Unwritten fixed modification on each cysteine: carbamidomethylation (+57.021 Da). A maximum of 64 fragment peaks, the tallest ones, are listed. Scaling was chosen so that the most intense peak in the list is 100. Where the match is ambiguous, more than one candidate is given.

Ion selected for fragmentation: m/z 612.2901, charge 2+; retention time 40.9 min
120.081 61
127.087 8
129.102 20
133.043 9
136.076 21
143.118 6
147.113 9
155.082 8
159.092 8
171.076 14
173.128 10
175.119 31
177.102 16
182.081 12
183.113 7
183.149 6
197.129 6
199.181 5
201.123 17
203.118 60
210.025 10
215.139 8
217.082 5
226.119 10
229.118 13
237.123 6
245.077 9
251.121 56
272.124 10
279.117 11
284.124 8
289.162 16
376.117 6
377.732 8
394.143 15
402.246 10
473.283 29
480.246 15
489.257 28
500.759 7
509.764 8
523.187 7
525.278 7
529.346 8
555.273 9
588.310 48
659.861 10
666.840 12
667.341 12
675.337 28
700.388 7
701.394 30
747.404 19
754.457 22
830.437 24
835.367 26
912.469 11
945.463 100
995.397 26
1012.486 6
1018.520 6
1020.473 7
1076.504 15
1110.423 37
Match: FMDEIDAIGGR
Confidence: confident, 99%
PTMs: none
Chemical formula: C52H82N14O18S
Precursor mass error: +0.3 ppm
Backbone bonds with an ion: 9 of 10
Protein match: 26S proteasome regulatory subunit 10B (PSMC6, P62333)
Protein positions: 231-241
Observed mass: 1222.566 Da
Specificity: one end was not made by the enzyme
Order not shown by the fragments: none
Fragment assignments:
y9: 945.463
immonium F: 120.081
a2: 251.121
y6: 588.310
y1: 175.119
y7: 701.394
y5: 473.283
y8: 830.437
int(ID-CO): 201.123
y3: 289.162
y10: 1076.504
b3: 394.143
int(ID): 229.118
b2: 279.117
y4: 402.246
int(DE): 245.077
b4: 523.187
int(MDE): 376.117
int(DE-CO): 217.082

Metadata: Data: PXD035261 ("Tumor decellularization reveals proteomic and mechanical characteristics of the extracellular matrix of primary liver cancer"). The sample was sourced from Homo sapiens. Enzyme: trypsin. Setup: Orbitrap Fusion Lumos, HCD.